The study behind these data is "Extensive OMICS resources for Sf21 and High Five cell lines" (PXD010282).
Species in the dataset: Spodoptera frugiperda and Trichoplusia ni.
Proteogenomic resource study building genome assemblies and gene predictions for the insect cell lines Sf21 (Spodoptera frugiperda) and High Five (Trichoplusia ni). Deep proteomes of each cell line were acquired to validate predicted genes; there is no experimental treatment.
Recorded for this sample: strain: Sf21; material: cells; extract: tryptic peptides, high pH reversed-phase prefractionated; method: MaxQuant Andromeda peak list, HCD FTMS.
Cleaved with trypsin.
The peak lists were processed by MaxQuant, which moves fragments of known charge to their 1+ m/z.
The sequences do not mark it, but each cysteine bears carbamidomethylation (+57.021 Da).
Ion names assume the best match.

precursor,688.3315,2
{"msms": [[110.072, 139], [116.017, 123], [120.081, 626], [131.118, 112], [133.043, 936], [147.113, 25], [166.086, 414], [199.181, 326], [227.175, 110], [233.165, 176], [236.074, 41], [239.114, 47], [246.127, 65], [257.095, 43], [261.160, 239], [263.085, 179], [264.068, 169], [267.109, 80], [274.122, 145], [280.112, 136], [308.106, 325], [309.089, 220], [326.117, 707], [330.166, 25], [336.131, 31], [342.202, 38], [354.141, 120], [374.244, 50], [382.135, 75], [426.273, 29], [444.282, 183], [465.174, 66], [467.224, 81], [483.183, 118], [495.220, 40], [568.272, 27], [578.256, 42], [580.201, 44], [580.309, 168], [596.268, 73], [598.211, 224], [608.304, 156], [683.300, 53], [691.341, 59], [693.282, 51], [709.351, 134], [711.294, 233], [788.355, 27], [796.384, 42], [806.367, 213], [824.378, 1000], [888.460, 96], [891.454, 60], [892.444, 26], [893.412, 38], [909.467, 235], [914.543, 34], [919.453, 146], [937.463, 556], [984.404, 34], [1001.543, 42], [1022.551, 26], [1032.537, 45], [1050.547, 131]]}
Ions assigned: {"y1": 166.086, "y2": 326.117, "b2": 227.175, "b3": 342.202, "b5": 608.304, "b6": 709.351, "b7": 824.378, "b8": 937.463, "b9": 1050.547, "y2-18": 308.106, "b6-18": 691.341, "b7-18": 806.367, "b8-18": 919.453, "b9-18": 1032.537, "a2": 199.181, "a5": 580.309, "a7": 796.384, "a8": 909.467, "a9": 1022.551, "internal-HT": 239.114, "internal-LC-28": 246.127, "internal-EH": 267.109, "internal-LC": 274.122, "internal-TDI": 330.166, "internal-HTD-18": 336.131, "internal-HTD": 354.141, "internal-DEH": 382.135, "internal-HTDI": 467.224, "internal-DEHT": 483.183, "internal-IDEH": 495.220, "imm. H": 110.072, "imm. F": 120.081, "imm. C(cam)": 133.043}
First choice: IIDEHTDILCF
Conf.: 98%
Mods: only the fixed ones; Monoisotopic mass: 1374.6490 Da; Error: -0.4 ppm; Observed mass: 1374.648 Da; Peptide ends: one end was not made by the enzyme